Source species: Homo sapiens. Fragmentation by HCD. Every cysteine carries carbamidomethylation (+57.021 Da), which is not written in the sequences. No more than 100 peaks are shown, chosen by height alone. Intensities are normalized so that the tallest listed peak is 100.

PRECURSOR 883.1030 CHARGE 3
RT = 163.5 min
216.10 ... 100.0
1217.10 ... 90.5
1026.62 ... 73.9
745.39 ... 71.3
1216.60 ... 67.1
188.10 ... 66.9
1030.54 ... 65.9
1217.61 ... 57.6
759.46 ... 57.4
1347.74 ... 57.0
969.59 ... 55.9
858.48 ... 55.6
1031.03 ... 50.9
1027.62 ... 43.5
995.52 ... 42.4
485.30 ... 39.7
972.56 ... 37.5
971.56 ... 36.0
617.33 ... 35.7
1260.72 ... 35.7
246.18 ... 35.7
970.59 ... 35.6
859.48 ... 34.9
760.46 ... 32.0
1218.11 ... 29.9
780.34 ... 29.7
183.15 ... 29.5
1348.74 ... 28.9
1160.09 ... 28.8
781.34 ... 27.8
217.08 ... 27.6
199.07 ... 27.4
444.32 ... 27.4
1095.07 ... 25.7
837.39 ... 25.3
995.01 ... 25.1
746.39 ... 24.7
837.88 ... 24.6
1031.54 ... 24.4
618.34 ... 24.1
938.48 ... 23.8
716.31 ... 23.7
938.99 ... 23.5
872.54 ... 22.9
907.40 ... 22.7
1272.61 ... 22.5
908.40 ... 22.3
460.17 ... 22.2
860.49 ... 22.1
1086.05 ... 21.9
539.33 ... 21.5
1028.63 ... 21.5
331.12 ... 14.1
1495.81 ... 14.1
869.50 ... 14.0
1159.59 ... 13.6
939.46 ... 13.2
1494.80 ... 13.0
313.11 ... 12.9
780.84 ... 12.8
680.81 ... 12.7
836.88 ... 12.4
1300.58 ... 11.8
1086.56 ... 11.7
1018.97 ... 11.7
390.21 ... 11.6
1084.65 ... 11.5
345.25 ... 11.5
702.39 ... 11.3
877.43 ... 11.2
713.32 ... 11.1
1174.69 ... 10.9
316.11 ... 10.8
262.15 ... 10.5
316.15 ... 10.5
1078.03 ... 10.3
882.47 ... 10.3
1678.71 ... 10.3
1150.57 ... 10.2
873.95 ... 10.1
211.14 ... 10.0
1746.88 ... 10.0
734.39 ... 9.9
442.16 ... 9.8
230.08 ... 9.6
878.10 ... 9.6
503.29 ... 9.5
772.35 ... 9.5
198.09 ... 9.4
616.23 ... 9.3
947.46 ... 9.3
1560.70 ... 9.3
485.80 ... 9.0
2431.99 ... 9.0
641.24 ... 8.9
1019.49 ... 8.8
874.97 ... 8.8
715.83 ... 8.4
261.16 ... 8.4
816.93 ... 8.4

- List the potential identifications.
  NTDEQALEDHFSSFGPISEVVVVK (0.99)

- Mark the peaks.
  183.15 [internal-PI-CO], 188.10 [a2], 198.09 [b2-H2O], 199.07 [b2-NH3], 211.14 [internal-PI], 216.10 [b2], 217.08 [internal-TD], 246.18 [y2], 313.11 [b3-H2O], 316.15 [internal-SEV], 331.12 [b3], 345.25 [y3], 442.16 [b4-H2O], 444.32 [y4], 460.17 [b4], 485.30 [y9^2+], 485.80 [y9^2+ iso1], 641.24 [b6-H2O], 759.46 [y7], 760.46 [y7 iso1], 772.35 [b7], 872.54 [y8], 873.95 [y16^2+], 877.43 [precursor-NH3^3+], 938.48 [y17^2+], 969.59 [y9], 970.59 [y9 iso1], 995.01 [y18^2+], 995.52 [y18^2+ iso1], 1026.62 [y10], 1027.62 [y10 iso1], 1030.54 [y19^2+], 1086.05 [y20-NH3^2+], 1086.56 [y20-NH3^2+ iso1], 1150.57 [y21-NH3^2+], 1216.60 [y22^2+], 1217.10 [y22^2+ iso1], 1217.61 [y22^2+ iso2], 1218.11 [y22^2+ iso3], 1260.72 [y12], 1347.74 [y13], 1348.74 [y13 iso1], 1494.80 [y14], 1495.81 [y14 iso1], 1678.71 [b15], 1746.88 [y16]

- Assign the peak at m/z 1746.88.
  What appears at m/z 1746.88 is y16, namely the last 16 residues (DHFSSFGPISEVVVVK), charge 1+.

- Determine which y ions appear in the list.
  y2, y3, y4, y7, y8, y9, y10, y12, y13, y14, y16, y17, y18, y19 and y22.